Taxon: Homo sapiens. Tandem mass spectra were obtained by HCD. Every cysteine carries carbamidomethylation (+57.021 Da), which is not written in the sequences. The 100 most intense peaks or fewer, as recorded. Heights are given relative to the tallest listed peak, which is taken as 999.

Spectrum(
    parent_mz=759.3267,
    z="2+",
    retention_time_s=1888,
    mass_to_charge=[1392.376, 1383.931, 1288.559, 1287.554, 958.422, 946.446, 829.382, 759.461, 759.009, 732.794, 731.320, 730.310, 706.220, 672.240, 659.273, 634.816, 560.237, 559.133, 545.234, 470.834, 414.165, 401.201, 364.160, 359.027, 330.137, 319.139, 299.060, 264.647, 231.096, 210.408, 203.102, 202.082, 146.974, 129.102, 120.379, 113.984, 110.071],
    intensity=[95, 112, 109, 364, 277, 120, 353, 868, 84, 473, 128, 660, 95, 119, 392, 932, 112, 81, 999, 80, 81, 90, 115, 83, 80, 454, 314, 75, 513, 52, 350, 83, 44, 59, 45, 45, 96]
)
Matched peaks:
  319.139 y2 +HY
  545.234 y4 +PE
  659.273 y5 +N
  730.310 y6 +A
  829.382 y7 +V
  958.422 y8 +E
  1287.554 y11 +SNQ
  231.096 b2 +TE
  560.237 b5 +SNQ
  414.165 b4-H2O
  672.240 b6-NH3
  203.102 a2
  202.082 int. SN
  330.137 int. SNQ
  364.160 int. PEH
  110.071 immonium H
  731.320 y6 M+1
  1288.559 y11 M+1
Peptide: TESNQEVANPEHY (high, 99%)
Mods: none | Chemical formula: C63H92N18O26 | Calculated mass: 1516.6430 Da | Precursor error: -2.7 ppm | Matched intensity: 59% | Cleavages seen: 7 of 12 | Source protein: Eukaryotic translation initiation factor 4E (EIF4E, P06730) | Organism: Homo sapiens | Observed mass: 1516.639 Da